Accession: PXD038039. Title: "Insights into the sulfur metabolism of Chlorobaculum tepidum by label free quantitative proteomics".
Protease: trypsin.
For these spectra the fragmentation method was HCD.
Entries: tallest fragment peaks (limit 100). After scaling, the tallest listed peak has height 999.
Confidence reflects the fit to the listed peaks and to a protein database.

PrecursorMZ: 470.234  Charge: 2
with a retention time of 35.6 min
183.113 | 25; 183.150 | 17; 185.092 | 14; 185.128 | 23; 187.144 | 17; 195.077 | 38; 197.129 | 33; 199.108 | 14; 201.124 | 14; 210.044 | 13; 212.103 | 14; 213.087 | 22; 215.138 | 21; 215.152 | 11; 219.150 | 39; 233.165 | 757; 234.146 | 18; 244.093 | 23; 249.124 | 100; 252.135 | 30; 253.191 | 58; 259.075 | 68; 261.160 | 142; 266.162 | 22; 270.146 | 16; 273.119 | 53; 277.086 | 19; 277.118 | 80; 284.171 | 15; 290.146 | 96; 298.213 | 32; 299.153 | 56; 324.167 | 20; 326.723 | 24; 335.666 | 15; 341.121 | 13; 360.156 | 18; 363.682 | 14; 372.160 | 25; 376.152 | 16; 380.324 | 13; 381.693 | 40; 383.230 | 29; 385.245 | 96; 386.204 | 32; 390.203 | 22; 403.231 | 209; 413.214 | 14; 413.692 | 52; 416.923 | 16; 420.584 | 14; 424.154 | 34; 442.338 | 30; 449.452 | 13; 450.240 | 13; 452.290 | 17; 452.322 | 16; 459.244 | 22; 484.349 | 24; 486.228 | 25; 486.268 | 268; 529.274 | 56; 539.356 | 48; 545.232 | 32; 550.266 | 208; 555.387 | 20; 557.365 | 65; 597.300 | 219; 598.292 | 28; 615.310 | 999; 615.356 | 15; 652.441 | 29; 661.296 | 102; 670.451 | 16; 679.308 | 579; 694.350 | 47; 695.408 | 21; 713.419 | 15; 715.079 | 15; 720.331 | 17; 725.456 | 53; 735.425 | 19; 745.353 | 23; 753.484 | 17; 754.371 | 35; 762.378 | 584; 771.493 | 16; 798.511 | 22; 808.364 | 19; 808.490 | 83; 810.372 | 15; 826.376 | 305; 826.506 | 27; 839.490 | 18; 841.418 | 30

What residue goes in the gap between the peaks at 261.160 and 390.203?
Gap: 129.043 | Match: glutamate (E) | Residue mass: 129.043

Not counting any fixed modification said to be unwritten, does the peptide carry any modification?
Yes: oxidation on M4.

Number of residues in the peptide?
Number of residues: 7.

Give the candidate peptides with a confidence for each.
LFEM(ox)LDR - 99%

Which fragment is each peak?
  290.146 y2
  403.231 y3
  550.266 y4
  679.308 y5
  826.376 y6
  413.692 y6^2
  261.160 b2
  390.203 b3
  273.119 y2-17
  386.204 y3-17
  486.268 y4-64
  615.310 y5-64
  661.296 y5-18
  762.378 y6-64
  808.364 y6-18
  381.693 y6-64^2
  233.165 a2
  376.152 int. M(ox)LD
  424.154 int. FEM(ox)

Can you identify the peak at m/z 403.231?
The peak at m/z 403.231 is the ion y3, which here means the last 3 residues (LDR), charge 1+.

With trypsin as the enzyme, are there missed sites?
No, none.

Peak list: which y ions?
y2, y3, y4, y5 and y6.